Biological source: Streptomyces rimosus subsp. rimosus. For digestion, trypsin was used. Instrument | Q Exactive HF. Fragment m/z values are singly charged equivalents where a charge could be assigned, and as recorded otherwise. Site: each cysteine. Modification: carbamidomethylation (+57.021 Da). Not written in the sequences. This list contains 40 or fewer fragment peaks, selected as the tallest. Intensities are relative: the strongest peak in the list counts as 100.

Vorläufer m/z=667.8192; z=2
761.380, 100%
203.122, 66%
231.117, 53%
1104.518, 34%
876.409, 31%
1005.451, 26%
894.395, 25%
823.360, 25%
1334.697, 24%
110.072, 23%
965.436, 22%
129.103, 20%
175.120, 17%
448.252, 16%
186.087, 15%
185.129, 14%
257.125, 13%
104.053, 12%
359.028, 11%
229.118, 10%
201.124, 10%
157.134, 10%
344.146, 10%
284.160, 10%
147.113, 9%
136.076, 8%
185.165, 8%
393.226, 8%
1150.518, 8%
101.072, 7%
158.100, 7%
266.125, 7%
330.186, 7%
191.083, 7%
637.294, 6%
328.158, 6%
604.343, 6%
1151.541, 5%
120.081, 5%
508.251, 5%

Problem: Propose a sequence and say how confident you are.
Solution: MVVEDPTDTTAR - strong, 95%

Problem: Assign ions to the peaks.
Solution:
y_1 175.120
y_4 448.252
y_7 761.380
y_8 876.409
y_9 1005.451
y_10 1104.518
b_2 231.117
b_3 330.186
a_2 203.122
int. VE-28 201.124
int. VE 229.118
int. VED 344.146
M immonium 104.053
Looks chimeric with: IAGQAAGEEDAFR, charge 2, m/z 667.82; its peaks: b_2 185.129, y_3 393.226, y_4 508.251, y_5 637.294, y_7 823.360, y_8 894.395, y_9 965.436, y_11 1150.518